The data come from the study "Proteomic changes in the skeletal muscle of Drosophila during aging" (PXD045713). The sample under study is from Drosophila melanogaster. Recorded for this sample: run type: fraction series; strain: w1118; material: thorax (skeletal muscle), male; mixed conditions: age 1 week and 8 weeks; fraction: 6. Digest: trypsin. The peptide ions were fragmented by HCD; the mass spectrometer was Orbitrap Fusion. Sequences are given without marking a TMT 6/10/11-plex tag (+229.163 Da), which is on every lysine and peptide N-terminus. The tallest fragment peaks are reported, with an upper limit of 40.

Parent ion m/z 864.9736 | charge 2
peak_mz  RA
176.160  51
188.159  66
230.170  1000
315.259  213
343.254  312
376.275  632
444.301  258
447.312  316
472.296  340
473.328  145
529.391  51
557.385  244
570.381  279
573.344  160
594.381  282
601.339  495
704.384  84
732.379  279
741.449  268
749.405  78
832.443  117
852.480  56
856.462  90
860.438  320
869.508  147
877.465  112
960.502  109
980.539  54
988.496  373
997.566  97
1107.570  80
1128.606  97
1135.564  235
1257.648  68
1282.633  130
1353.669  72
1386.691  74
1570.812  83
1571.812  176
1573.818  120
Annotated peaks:
376.275,y1 +K
447.312,y2 +A
594.381,y3 +F
741.449,y4 +F
869.508,y5 +Q
997.566,y6 +Q
1128.606,y7 +M
1257.648,y8 +E
1386.691,y9 +E
343.254,b1 +L
472.296,b2 +E
601.339,b3 +E
732.379,b4 +M
860.438,b5 +Q
988.496,b6 +Q
1135.564,b7 +F
1282.633,b8 +F
1353.669,b9 +A
852.480,y5-NH3
980.539,y6-NH3
315.259,a1
444.301,a2
573.344,a3
704.384,a4
832.443,a5
960.502,a6
1107.570,a7
856.462,prec-NH3^2+
230.170,whole tag
Leading candidate: LEEMQQFFAK
Assignment confidence: confident
Molecular formula: C74[13C]8H127N15[15N]2O21S
Monoisotopic mass: 1727.9322 Da
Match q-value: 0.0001